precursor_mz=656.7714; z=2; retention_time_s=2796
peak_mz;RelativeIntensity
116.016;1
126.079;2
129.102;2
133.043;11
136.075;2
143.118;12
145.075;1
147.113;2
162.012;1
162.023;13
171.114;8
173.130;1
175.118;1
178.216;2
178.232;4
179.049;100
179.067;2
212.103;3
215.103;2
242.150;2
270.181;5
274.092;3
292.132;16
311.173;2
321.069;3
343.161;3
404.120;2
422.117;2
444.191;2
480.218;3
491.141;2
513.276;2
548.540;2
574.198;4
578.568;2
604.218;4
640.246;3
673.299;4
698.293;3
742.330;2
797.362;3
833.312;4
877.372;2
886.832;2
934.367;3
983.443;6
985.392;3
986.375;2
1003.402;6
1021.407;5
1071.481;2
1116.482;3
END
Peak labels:
179.049,y1 +C(cam)
292.132,y2 +I
480.218,y4 +TS
640.246,y5 +C(cam)
171.114,b2 +GI
270.181,b3 +V
513.276,b5 +DQ
673.299,b6 +C(cam)
934.367,b8 +C(cam)T
1021.407,b9 +S
1003.402,b9-H2O
1116.482,b10-H2O
143.118,a2
215.103,VD internal
321.069,C(cam)C(cam) internal
343.161,VDQ internal
422.117,C(cam)C(cam)T internal
133.043,Imm-C(cam)
Best match: GIVDQC(cam)C(cam)TSIC(cam)
Conf.: secure, 99%
Competing matches: -
Elemental formula: C50H85N15O20S3 | Calculated monoisotopic mass: 1311.5257 Da | Precursor mass error: +1.9 ppm | Intensity explained: 67% | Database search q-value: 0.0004 | Termini: one end was not made by the enzyme

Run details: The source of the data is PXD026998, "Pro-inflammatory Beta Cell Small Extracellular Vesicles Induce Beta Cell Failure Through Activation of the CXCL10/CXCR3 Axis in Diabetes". This one is from Mus musculus. Experimental condition: strain: MIN6; material: small extracellular vesicles from beta cells. Digestion protease: trypsin. Data were collected with HCD fragmentation on Orbitrap Fusion Lumos.